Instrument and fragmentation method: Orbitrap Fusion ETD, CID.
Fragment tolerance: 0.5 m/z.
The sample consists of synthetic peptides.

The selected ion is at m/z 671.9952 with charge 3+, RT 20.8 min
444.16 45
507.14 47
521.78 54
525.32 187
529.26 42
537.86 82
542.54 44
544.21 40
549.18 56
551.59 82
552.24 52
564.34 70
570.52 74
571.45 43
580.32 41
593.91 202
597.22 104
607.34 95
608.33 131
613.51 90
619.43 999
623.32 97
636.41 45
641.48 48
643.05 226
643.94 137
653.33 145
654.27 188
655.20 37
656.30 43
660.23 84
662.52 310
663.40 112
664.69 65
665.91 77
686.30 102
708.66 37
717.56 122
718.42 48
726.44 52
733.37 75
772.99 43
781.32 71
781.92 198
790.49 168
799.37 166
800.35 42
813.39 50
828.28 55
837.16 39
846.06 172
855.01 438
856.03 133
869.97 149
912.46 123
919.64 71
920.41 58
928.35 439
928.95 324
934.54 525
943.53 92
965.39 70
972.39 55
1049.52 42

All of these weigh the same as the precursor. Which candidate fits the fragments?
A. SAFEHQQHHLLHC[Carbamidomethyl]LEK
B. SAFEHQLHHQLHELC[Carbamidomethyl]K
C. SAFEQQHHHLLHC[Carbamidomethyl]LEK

C; SAFEQQHHHLLHC[Carbamidomethyl]LEK.

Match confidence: confident
Assigned peaks:
525.32: y8++
549.18: y4+
551.59: b9++
593.91: y9++
608.33: b10++
619.43: y14+++
662.52: y10++
686.30: y5+
726.44: y11++
733.37: b12++
790.49: y12++
799.37: y6+
800.35: y6+ 13C
813.39: b13++
828.28: b7+
846.06: y13-H2O++
855.01: y13++
869.97: b14++
912.46: y7+
928.35: y14++
934.54: b15++
965.39: b8+
1049.52: y8+